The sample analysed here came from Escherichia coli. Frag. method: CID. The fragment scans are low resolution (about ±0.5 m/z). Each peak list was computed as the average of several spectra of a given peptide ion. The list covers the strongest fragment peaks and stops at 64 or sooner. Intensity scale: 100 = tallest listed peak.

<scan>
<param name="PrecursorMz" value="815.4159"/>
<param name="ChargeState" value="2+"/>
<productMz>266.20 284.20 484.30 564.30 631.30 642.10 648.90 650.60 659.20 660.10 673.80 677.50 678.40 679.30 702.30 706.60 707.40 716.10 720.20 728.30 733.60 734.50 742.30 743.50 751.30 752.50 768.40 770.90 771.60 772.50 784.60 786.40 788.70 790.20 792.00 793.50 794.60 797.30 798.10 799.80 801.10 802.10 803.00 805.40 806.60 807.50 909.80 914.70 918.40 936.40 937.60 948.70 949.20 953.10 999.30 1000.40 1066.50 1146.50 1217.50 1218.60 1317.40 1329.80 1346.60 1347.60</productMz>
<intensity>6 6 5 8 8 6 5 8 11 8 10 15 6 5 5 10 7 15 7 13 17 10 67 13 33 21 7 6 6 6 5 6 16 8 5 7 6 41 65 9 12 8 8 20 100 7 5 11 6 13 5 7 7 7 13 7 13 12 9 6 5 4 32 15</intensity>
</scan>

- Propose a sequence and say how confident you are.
  1. AQINHLQGHFAEHK - 99%

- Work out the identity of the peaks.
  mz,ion
266.20,y2-H2O
284.20,y2
484.30,y4
564.30,b5
631.30,y5
659.20,y11++ or b6-H2O
673.80,b12++
677.50,b6
678.40,b6 13C
716.10,y12++
742.30,b13++
751.30,y6-NH3
768.40,y6
805.40,b7
806.60,precursor-H2O++
936.40,y8-NH3
937.60,y8-NH3 13C
1066.50,y9
1146.50,b10
1217.50,b11
1218.60,b11 13C
1346.60,b12
1347.60,b12 13C

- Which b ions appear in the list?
  b5, b6, b7, b10, b11, b12 and b13.

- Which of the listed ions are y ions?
  y2, y4, y5, y6, y9 and y12.